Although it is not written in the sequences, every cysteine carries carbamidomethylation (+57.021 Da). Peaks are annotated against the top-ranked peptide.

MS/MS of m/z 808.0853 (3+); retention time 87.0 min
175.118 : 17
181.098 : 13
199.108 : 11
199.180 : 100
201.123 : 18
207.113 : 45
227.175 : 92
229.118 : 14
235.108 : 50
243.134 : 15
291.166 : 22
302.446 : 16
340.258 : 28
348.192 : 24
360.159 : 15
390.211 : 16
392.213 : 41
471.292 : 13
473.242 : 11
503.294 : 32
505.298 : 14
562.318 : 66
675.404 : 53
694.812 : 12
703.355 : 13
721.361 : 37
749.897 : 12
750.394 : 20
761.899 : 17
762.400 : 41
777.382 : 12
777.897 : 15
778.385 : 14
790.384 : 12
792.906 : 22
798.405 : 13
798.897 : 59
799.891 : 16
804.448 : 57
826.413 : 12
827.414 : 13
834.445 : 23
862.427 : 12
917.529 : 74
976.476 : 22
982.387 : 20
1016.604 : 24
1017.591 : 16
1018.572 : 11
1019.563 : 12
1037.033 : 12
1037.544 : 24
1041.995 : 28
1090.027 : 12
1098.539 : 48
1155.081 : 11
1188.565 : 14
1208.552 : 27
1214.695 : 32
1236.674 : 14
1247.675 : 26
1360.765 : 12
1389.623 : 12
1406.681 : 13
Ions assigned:
  291.166 y3
  392.213 y4
  505.298 y5
  562.318 y6
  675.404 y7
  804.448 y8
  917.529 y9
  1016.604 y10
  1214.695 y12
  862.427 y16^2+
  976.476 y18^2+
  1041.995 y19^2+
  1098.539 y20^2+
  1155.081 y21^2+
  227.175 b2
  340.258 b3
  1208.552 b10
  1090.027 y20-NH3^2+
  1389.623 b12-NH3
  199.180 a2
  181.098 int(PT-H2O)
  199.108 int(PT)
  201.123 int(TV)
  229.118 int(DL)
  243.134 int(LE)
  360.159 int(LMD)
  473.242 int(LLMD)
Top candidate: ILLMDLNEEDPTVLELGITGSK and a sodium ion in place of a proton (+21.982 Da), position not fixed by the fragments (high, 90%)
Observed mass: 2421.234 Da

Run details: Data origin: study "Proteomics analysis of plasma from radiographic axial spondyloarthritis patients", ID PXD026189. Origin (species): Homo sapiens. Sample conditions: material: depleted plasma; time: baseline; treatment: none (pre-treatment); clinical group: axial spondyloarthritis, responder. Protease: trypsin. Data were collected on Q Exactive HF.